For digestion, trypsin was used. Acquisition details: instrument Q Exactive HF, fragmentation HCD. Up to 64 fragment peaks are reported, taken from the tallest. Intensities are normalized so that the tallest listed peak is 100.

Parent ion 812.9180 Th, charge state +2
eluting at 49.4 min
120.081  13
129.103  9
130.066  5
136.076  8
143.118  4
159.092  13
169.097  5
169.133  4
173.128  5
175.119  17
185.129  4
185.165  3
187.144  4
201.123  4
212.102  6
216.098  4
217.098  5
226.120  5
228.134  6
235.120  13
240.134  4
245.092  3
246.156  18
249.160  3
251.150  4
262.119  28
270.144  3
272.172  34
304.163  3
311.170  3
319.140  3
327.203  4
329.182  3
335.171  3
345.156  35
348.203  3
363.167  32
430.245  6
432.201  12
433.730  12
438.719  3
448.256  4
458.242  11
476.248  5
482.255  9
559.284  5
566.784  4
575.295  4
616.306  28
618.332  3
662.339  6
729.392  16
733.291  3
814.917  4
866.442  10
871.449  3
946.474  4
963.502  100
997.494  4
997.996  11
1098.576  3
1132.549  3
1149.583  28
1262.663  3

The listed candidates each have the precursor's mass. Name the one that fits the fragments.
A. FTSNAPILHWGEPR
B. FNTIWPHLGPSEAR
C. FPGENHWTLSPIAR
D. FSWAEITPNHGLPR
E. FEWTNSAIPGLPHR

B, sequence FNTIWPHLGPSEAR.

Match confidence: 99%
Peaks accounted for: {"120.08": "F immonium", "159.09": "W immonium", "175.12": "y1", "216.10": "int. NT", "235.12": "int. PH", "245.09": "b2-NH3", "246.16": "y2", "251.15": "int. HL", "262.12": "b2", "311.17": "int. NTI-H2O", "329.18": "int. NTI", "335.17": "a3", "345.16": "b3-H2O", "348.20": "int. PHL", "363.17": "b3", "433.73": "y8^2", "448.26": "a4", "458.24": "b4-H2O", "476.25": "b4", "482.26": "y9^2", "559.28": "y5", "566.78": "y10-NH3^2", "575.30": "y10^2", "616.31": "y6", "729.39": "y7", "866.44": "y8", "946.47": "y9-NH3", "963.50": "y9", "1132.55": "y10-NH3", "1149.58": "y10", "1262.66": "y11"}